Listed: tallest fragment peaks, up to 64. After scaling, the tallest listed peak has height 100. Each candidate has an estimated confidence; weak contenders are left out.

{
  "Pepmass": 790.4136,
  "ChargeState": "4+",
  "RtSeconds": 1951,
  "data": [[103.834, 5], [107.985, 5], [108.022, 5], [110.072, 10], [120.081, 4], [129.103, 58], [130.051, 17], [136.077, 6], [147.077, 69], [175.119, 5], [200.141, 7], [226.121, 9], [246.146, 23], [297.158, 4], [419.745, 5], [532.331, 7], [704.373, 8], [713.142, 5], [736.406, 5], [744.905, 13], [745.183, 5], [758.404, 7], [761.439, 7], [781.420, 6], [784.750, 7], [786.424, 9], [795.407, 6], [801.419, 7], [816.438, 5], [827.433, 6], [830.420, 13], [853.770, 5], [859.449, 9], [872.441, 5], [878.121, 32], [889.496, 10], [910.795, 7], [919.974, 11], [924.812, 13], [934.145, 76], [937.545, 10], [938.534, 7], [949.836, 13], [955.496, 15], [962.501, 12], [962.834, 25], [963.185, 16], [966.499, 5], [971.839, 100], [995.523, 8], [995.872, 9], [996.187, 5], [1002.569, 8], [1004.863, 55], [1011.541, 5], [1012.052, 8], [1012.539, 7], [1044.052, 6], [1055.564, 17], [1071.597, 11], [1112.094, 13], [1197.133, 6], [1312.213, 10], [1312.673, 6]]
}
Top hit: ASGGIRTREFAEELAAAGADRLGTSSGPALVQ - highly likely, 90%
Error: +4.3 ppm
Bonds covered: 8 of 31
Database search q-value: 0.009
From protein: Deoxyribose-phosphate aldolase (deoC, A0A8S0Y0U5)
Location: 183-214
Order not shown by the fragments: A1-G4, I5-A16, A17-G23, S25-G27, P28-A29
What each peak is: 120.081 -> imm. F | 130.051 -> y1-NH3+ | 147.077 -> y1+ | 226.121 -> internal-GPA | 246.146 -> y2+ | 758.404 -> y8+ | 830.420 -> b16++ | 859.449 -> y9+ | 878.121 -> b27+++ | 934.145 -> b29+++ | 962.834 -> y28+++ | 971.839 -> b30+++ | 1004.863 -> b31+++ | 1011.541 -> y11-H2O+ | 1012.539 -> y11-NH3+

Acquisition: The biological source of the sample is Acididesulfobacillus acetoxydans. Sample details: strain: DSM 29876; material: cells; medium: anoxic basal medium with glycerol and yeast extract; time: mid-exponential phase; treatment: sulfate as electron acceptor (20 mM sulfate). Digestion of the proteins employed trypsin. The spectra come from Orbitrap Exploris 480, and fragmentation was by HCD.